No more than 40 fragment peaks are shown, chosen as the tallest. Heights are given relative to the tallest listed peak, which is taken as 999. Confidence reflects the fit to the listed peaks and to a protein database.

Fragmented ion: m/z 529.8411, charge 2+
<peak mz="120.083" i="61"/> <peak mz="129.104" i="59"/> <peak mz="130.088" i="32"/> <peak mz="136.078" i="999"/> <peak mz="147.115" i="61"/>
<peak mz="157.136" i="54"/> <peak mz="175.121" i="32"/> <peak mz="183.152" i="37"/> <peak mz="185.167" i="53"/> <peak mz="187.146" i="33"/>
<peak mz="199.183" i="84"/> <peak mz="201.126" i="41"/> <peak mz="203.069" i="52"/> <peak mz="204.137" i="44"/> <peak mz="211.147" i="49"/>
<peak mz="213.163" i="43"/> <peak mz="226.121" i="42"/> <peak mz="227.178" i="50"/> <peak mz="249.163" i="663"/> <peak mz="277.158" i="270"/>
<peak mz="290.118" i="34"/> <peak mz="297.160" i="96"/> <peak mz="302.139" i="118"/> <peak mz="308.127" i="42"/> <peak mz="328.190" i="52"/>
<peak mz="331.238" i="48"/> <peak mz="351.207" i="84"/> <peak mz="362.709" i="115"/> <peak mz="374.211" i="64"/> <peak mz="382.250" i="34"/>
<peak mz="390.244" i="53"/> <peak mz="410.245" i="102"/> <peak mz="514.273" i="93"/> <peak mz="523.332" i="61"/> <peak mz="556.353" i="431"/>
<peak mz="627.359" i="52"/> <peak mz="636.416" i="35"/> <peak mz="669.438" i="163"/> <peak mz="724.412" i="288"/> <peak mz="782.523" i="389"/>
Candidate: YIILPQAIK
Estimated confidence: confident, 99%
Close rivals: none in contention
Modified residues: none | Molecular formula: C52H87N11O12 | Explained intensity: 71% | Measured neutral mass: 1057.668 Da
Explained peaks:
| m/z | ion |
|---|---|
| 129.104 | y1-H2O |
| 130.088 | y1-NH3 |
| 136.078 | imm(Y) |
| 147.115 | y1 |
| 183.152 | internal LP-CO |
| 199.183 | internal II-CO |
| 211.147 | internal LP |
| 226.121 | internal PQ |
| 227.178 | internal II |
| 249.163 | a2 |
| 277.158 | b2 |
| 297.160 | internal PQA |
| 331.238 | y3 |
| 390.244 | b3 |
| 410.245 | internal LPQA |
| 556.353 | y5 |
| 669.438 | y6 |
| 782.523 | y7 |

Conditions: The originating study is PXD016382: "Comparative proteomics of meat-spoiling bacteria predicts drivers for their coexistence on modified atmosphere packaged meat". Sample details: material: bacterial cells; medium: meat simulation medium; time: exponential growth phase. Digest: trypsin. MS/MS on Q Exactive HF-X, fragmentation by HCD.